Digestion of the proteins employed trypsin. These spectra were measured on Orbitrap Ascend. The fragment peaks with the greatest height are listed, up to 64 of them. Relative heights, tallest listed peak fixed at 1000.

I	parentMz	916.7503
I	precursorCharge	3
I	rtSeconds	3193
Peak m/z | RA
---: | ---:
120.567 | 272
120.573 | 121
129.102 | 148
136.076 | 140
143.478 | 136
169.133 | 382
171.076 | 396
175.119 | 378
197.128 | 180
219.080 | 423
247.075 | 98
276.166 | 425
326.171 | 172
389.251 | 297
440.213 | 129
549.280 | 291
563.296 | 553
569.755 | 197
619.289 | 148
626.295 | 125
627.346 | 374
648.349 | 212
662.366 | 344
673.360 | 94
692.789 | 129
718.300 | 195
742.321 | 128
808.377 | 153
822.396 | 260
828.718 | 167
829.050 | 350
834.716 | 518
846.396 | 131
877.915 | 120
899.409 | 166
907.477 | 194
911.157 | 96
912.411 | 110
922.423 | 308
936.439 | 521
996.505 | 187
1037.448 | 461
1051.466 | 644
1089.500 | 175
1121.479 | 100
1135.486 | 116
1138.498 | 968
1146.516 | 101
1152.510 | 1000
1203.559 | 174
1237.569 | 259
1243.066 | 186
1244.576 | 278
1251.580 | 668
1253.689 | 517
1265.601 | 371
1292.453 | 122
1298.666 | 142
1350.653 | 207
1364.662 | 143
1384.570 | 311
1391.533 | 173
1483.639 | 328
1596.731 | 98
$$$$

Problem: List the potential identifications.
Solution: DMPVENYDKYEVLTDNC(+57.02)VC(+71.04)ITR (prob. 90%)

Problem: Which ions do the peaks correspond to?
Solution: imm(Y) 136.076, int PV-CO 169.133, y1 175.119, int PV 197.128, a2 219.080, b2 247.075, y2 276.166, int PVE 326.171, y3 389.251, int PVEN 440.213, y4 563.296, y5 662.366, b11(2+) 692.789, int PVENYD 718.300, b12(2+) 742.321, y6 822.396, y7 936.439, y8 1051.466, y9-NH3 1135.486, y9 1152.510, y20-NH3(2+) 1243.066, y20(2+) 1251.580, y10 1265.601, y11 1364.662, b11 1384.570, b12 1483.639, b13 1596.731

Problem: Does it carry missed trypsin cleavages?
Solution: 1 skipped, after K9.